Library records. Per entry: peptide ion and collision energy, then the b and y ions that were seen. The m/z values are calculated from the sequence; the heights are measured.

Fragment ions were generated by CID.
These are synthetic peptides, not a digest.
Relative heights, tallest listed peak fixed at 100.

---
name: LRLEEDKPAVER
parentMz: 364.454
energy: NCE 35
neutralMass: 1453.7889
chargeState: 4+
mz: [152.584, 175.119, 192.142, 202.119, 237.637, 256.663, 270.192, 272.152, 286.164, 295.499, 304.162, 315.166, 321.184, 350.211, 351.529, 358.180, 378.698, 383.277, 395.875, 403.230, 407.725, 442.745, 447.909, 472.246, 474.267, 491.272, 512.319, 526.790, 536.767, 571.320, 576.325, 641.362, 671.360, 699.415, 756.389, 814.442]
i: [2.7, 19.0, 3.2, 5.8, 1.3, 29.3, 39.7, 33.5, 27.6, 3.3, 42.2, 11.9, 15.8, 19.0, 14.7, 81.5, 4.9, 12.4, 33.1, 12.7, 50.1, 57.1, 100.0, 87.4, 7.0, 4.9, 12.1, 36.3, 11.4, 17.1, 3.4, 1.6, 0.5, 0.8, 2.4, 0.2]
assignment: ["y2++", "y1+", "b3++", "y3++", "y4++", "b4++", "b2+", "y7+++", "y5++", "b7+++", "y2+", "y8+++", "b5++", "y6++", "b9+++", "y9+++", "b6++", "b3+", "y10+++", "y3+", "y7++", "b7++", "y11+++", "y8++", "y4+", "b8++", "b4+", "b9++", "y9++", "y5+", "b10++", "b5+", "y11++", "y6+", "b6+", "y7+"]

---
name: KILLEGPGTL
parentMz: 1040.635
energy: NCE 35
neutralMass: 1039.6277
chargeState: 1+
mz: [290.171, 355.270, 387.224, 444.245, 468.354, 573.288, 597.397, 654.419, 686.372, 751.471, 799.456, 808.493, 909.540, 912.540]
i: [0.2, 1.8, 8.0, 11.5, 9.6, 10.3, 73.5, 47.3, 17.9, 4.8, 15.5, 12.9, 100.0, 7.4]
assignment: ["y3+", "b3+", "y4+", "y5+", "b4+", "y6+", "b5+", "b6+", "y7+", "b7+", "y8+", "b8+", "b9+", "y9+"]

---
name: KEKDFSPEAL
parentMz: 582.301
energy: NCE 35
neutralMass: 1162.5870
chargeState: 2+
mz: [203.139, 258.145, 324.671, 332.182, 368.187, 386.240, 416.714, 429.234, 453.732, 481.235, 501.267, 516.753, 518.253, 648.335, 663.335, 735.367, 778.362, 832.420, 906.457, 961.463, 1032.500, 1035.499]
i: [3.6, 1.6, 0.4, 0.8, 0.6, 3.2, 1.1, 26.1, 0.1, 19.3, 7.3, 100.0, 1.5, 10.7, 3.9, 22.9, 1.2, 2.5, 5.3, 11.7, 2.6, 9.8]
assignment: ["y2+", "b2+", "b5++", "y3+", "b6++", "b3+", "b7++", "y4+", "y8++", "b8++", "b4+", "b9++", "y9++", "b5+", "y6+", "b6+", "y7+", "b7+", "y8+", "b8+", "b9+", "y9+"]

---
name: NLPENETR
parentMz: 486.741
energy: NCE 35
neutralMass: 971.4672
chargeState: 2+
mz: [175.119, 228.134, 260.130, 276.167, 325.187, 373.177, 405.209, 429.719, 454.230, 519.252, 568.273, 648.295, 697.315, 745.348, 798.363]
i: [0.4, 24.8, 0.4, 1.3, 0.6, 51.2, 0.4, 3.0, 1.0, 0.8, 0.2, 1.0, 1.4, 100.0, 0.5]
assignment: ["y1+", "b2+", "y4++", "y2+", "b3+", "y6++", "y3+", "y7++", "b4+", "y4+", "b5+", "y5+", "b6+", "y6+", "b7+"]

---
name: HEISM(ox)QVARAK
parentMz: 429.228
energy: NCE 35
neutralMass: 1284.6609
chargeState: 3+
mz: [134.058, 147.113, 218.150, 223.148, 234.116, 267.109, 272.682, 307.634, 336.711, 371.663, 374.251, 380.193, 410.229, 421.197, 445.288, 453.745, 456.716, 467.225, 510.287, 534.766, 544.357, 570.285, 574.808, 614.260, 672.415, 742.319, 819.451, 841.387, 906.483, 912.424]
i: [0.7, 6.4, 2.3, 0.9, 1.0, 18.4, 11.1, 4.0, 10.7, 39.6, 7.3, 14.6, 14.0, 31.1, 100.0, 10.1, 9.7, 7.2, 43.6, 17.3, 42.8, 38.6, 30.1, 26.5, 15.1, 24.9, 0.2, 1.6, 0.5, 0.2]
assignment: ["b2++", "y1+", "y2+", "y4++", "b4++", "b2+", "y5++", "b5++", "y6++", "b6++", "y3+", "b3+", "y7++", "b7++", "y4+", "y8++", "b8++", "b4+", "y9++", "b9++", "y5+", "b10++", "y10++", "b5+", "y6+", "b6+", "y7+", "b7+", "y8+", "b8+"]

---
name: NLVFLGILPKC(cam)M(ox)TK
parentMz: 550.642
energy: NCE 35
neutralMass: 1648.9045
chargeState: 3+
mz: [198.102, 228.134, 248.160, 278.117, 327.203, 342.164, 390.691, 395.196, 447.233, 474.271, 503.775, 532.286, 587.355, 588.828, 628.365, 644.377, 662.362, 683.321, 711.896, 757.461, 768.438, 780.374, 870.545]
i: [0.1, 7.0, 0.1, 0.1, 8.1, 0.1, 0.8, 0.2, 0.6, 1.0, 0.4, 6.0, 0.8, 4.1, 0.1, 0.1, 32.9, 0.2, 100.0, 0.4, 1.0, 0.3, 0.1]
assignment: ["y3++", "b2+", "y2+", "y4++", "b3+", "y5++", "y6++", "y3+", "y7++", "b4+", "y8++", "y9++", "b5+", "y10++", "b11++", "b6+", "y11++", "y5+", "y12++", "b7+", "y13++", "y6+", "b8+"]

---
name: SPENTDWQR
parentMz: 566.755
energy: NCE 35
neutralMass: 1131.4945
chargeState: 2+
mz: [175.119, 185.092, 303.178, 314.135, 353.169, 410.191, 428.178, 474.712, 489.257, 523.239, 529.225, 604.284, 644.252, 705.331, 819.374, 830.332, 948.417, 958.390]
i: [16.5, 16.5, 40.7, 27.5, 3.0, 2.8, 29.0, 9.0, 95.2, 85.6, 22.2, 73.4, 51.8, 84.5, 100.0, 6.8, 63.2, 17.1]
assignment: ["y1+", "b2+", "y2+", "b3+", "y5++", "y6++", "b4+", "y7++", "y3+", "y8++", "b5+", "y4+", "b6+", "y5+", "y6+", "b7+", "y7+", "b8+"]

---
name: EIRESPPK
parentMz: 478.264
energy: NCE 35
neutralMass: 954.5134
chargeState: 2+
mz: [147.113, 214.629, 243.134, 244.166, 308.158, 341.218, 356.685, 357.201, 399.235, 405.211, 413.743, 428.250, 528.278, 557.293, 615.310, 712.362, 713.394, 809.415, 826.478]
i: [18.1, 1.5, 4.2, 44.4, 6.7, 16.8, 26.4, 4.7, 23.3, 22.3, 54.0, 21.3, 21.2, 4.0, 16.0, 100.0, 31.0, 37.6, 13.8]
assignment: ["y1+", "y4++", "b2+", "y2+", "b5++", "y3+", "b6++", "y6++", "b3+", "b7++", "y7++", "y4+", "b4+", "y5+", "b5+", "b6+", "y6+", "b7+", "y7+"]